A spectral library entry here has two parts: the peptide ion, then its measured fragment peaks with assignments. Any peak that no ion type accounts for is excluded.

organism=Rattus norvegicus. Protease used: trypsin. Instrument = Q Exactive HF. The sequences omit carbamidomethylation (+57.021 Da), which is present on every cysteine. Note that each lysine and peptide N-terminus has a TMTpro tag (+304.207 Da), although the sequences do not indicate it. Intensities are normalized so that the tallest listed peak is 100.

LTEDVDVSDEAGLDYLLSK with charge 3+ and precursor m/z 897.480
136.076 ... 16.85 (immonium Y), 203.066 ... 5.79 (internal SD), 215.102 ... 4.53 (internal DV), 245.077 ... 7.39 (internal ED), 286.140 ... 5.04 (internal GLD), 305.214 ... 7.66 (tag ion), 332.109 ... 11.11 (internal SDE), 357.177 ... 8.23 (internal AGLD)
418.298 ... 11.35 (b1), 451.320 ... 49.78 (y1), 519.344 ... 6.28 (b2), 538.352 ... 75.39 (y2), 648.389 ... 8.75 (b3), 651.436 ... 59.96 (y3), 763.417 ... 36.43 (b4), 764.520 ... 26.15 (y4)
862.484 ... 45.73 (b5), 927.583 ... 12.23 (y5), 959.499 ... 4.62 (b6-H2O), 977.511 ... 100.00 (b6), 1042.610 ... 15.92 (y6), 1048.585 ... 4.86 (a7), 1076.580 ... 91.46 (b7), 1145.600 ... 9.15 (b8-H2O)
1163.611 ... 27.51 (b8), 1212.717 ... 6.58 (y8), 1260.629 ... 5.69 (b9-H2O), 1278.638 ... 19.87 (b9), 1389.670 ... 6.94 (b10-H2O), 1407.681 ... 24.98 (b10), 1478.718 ... 14.21 (b11), 1535.739 ... 13.87 (b12)
1745.837 ... 4.67 (b14-H2O)
Confidence in the match: almost certain